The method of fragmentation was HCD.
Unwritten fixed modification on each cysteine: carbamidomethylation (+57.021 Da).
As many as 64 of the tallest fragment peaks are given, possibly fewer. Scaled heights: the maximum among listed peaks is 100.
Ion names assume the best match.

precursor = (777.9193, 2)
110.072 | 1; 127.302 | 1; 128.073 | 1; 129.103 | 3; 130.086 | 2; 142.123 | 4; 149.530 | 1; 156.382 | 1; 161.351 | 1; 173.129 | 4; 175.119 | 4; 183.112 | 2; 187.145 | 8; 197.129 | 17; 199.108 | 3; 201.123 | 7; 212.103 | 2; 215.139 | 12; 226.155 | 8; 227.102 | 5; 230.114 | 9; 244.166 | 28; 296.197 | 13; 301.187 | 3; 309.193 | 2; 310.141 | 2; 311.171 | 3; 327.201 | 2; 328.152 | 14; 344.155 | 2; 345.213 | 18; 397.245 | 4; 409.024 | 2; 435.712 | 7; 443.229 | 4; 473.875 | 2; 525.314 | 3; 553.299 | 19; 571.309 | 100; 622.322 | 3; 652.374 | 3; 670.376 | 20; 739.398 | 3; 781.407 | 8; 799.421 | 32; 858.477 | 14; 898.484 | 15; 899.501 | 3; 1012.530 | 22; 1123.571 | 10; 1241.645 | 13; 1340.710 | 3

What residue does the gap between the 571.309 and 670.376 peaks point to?
The gap amounts to 99.067; the matching residue is valine (V) at residue mass 99.068.

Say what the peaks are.
244.166	y2+
345.213	y3+
571.309	y5+
670.376	y6+
799.421	y7+
898.484	y8+
1012.530	y9+
1241.645	y11+
1340.710	y12+
215.139	b2+
129.103	y1-H2O+
130.086	y1-NH3+
226.155	y2-H2O+
327.201	y3-H2O+
553.299	y5-H2O+
781.407	y7-H2O+
1123.571	y10-NH3+
197.129	b2-H2O+
296.197	b3-H2O+
397.245	b4-H2O+
739.398	b7-NH3+
187.145	a2+
173.129	TV-CO internal
183.112	TV-H2O internal
199.108	TP internal
201.123	TV internal
212.103	TQ-H2O internal
227.102	PE internal
230.114	TQ internal
310.141	PET-H2O internal
328.152	PET internal
344.155	TQN internal

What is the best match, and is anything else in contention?
LTVTQNVEVPETPK (confidence 99%)

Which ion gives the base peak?
That peak, m/z 571.309, is y5+: the last 5 residues (PETPK), charge 1+.